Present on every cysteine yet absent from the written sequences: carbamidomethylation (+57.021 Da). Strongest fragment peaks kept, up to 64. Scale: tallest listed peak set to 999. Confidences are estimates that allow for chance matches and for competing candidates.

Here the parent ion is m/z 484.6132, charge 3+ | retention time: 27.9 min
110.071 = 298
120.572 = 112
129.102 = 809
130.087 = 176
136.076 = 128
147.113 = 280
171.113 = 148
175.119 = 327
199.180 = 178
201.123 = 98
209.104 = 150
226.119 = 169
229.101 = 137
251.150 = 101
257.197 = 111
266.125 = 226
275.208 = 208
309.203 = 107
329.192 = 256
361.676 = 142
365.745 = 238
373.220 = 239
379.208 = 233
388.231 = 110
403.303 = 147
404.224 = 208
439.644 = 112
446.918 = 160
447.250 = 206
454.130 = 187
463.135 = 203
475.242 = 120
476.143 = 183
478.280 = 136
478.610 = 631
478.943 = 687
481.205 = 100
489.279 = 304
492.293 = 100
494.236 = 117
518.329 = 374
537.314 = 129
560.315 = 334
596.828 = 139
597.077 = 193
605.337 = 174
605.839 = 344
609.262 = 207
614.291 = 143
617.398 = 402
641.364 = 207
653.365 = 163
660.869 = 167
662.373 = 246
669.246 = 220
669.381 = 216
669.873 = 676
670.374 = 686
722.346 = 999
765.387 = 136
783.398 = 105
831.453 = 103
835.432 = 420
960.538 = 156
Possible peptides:
1) IGAHIDDIVN[+0.9840]KKK: 99%
Modifications: deamidation on N10
Calculated mass: 1450.8144 Da
Precursor error: +2.3 ppm
Observed mass: 1450.818 Da
Peak labels: 110.07 = imm. H, 129.10 = y1-H2O, 130.09 = y1-NH3, 147.11 = y1, 171.11 = b2, 209.10 = int. AH, 251.15 = int. HI, 257.20 = y2-H2O, 266.13 = int. GAH, 275.21 = y2, 309.20 = y5^2, 361.68 = b7^2, 365.75 = y6^2, 379.21 = b4, 403.30 = y3, 446.92 = y12^3, 447.25 = y12^3 M+1, 478.61 = precursor-H2O^3, 478.94 = precursor-H2O^3 M+1, 481.21 = int. HIDD, 492.29 = b5, 518.33 = y4, 537.31 = y9^2, 605.84 = y10^2, 617.40 = y5, 641.36 = y11^2, 653.37 = b12^2, 660.87 = y12-H2O^2, 669.87 = y12^2, 670.37 = y12^2 M+1, 722.35 = b7, 835.43 = b8, 960.54 = y8

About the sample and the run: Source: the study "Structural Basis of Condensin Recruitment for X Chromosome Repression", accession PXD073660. Taxon: Caenorhabditis elegans. Experimental condition: treatment: BS3 cross-linking; dose: 0.5 mM BS3; extract: in-gel trypsin digest of cross-linked bands. Enzyme: trypsin. Instrument: Orbitrap Ascend.